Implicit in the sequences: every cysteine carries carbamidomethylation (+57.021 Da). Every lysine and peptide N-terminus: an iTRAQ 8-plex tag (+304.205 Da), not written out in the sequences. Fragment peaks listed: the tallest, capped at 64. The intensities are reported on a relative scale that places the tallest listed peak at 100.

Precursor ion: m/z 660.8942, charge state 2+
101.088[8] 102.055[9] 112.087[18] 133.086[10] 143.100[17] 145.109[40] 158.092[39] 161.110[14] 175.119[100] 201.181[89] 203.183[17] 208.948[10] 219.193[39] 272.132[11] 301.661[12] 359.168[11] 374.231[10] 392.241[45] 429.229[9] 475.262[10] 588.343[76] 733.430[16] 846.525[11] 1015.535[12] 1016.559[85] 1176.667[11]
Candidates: {"SLLDLVSNR": "fairly confident"}
Modifications: only the fixed ones
Chemical formula: C50[13C]7H101N16[15N]O18
Precursor mass error: +1.7 ppm
Cleavages seen: 4 of 8
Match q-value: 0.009
Order not shown by the fragments: L2-D4, V6-N8
What each peak is:
112.087: R-NH3 immonium
158.092: y1-NH3
175.119: y1
272.132: y2-NH3
359.168: y3-NH3
392.241: b1
475.262: y4
588.343: y5
733.430: b4
846.525: b5

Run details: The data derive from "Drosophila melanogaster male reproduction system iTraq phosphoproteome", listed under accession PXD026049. Origin (species): Drosophila melanogaster. Conditions of this sample: material: male reproductive system (testis, accessory gland, ejaculatory duct, ejaculatory bulb); extract: TiO2 phosphopeptide enrichment; mixed conditions: Wolbachia wMel-infected and uninfected males, 3 replicates each. Proteins were proteolysed with trypsin. The instrument was Q Exactive HF, and the fragmentation method was HCD.